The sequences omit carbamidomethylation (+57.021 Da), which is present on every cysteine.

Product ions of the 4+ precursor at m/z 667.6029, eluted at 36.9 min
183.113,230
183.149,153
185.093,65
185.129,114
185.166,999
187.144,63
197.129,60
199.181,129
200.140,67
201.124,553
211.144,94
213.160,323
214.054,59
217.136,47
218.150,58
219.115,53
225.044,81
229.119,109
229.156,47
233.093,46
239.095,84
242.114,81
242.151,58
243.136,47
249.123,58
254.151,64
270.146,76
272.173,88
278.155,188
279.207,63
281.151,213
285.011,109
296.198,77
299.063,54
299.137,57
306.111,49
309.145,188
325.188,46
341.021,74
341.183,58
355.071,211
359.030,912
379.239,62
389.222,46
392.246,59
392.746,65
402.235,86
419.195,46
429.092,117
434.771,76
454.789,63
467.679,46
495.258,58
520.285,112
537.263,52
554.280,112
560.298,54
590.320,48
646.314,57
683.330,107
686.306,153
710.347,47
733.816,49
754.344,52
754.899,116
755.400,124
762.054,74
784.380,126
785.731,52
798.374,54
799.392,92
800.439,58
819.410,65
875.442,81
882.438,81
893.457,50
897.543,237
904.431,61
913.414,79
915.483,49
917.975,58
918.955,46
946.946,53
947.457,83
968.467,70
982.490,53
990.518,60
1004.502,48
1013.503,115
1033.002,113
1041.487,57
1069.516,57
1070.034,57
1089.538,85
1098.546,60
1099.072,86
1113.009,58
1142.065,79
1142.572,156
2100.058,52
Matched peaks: 278.155: y2 +MK | 520.285: y4 +EL | 798.374: y6 +YD | 754.899: y12^2 | 1013.503: y17^2 | 1070.034: y18^2 +I | 1098.546: y19^2 +G | 1142.065: y20^2 +S | 213.160: b2 +LV | 893.457: y7-18 | 1004.502: y17-18^2 | 1089.538: y19-18^2 | 296.198: b3-18 | 185.166: a2 | 755.400: y12^2 M+1 | 1142.572: y20^2 M+1
Proposed peptide: LVTASGITDVSDGRIRDIYDELMK (90%)
Modified residues: none
Molecular formula: C114H191N31O40S
Cleavages seen: 9 of 23
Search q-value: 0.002
Species: Nitrospira moscoviensis
Order taken from the database: L1-V2, T3-A4, T8-D12, G13-I18, Y19-D20, E21-L22, M23-K24

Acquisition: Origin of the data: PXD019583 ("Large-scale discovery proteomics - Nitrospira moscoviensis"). The material is from Nitrospira moscoviensis. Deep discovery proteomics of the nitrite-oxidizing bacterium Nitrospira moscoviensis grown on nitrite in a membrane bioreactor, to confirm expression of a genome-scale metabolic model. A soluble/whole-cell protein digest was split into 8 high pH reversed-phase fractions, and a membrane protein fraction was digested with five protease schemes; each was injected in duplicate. Conditions of this sample: strain: M-1; genome: NZ_CP011801.1; material: cells; medium: NOB mineral salts medium with nitrite; setting: membrane bioreactor, steady state; extract: membrane protein fraction (DDM solubilised). The proteins had been digested by trypsin. MS/MS acquired on Q Exactive.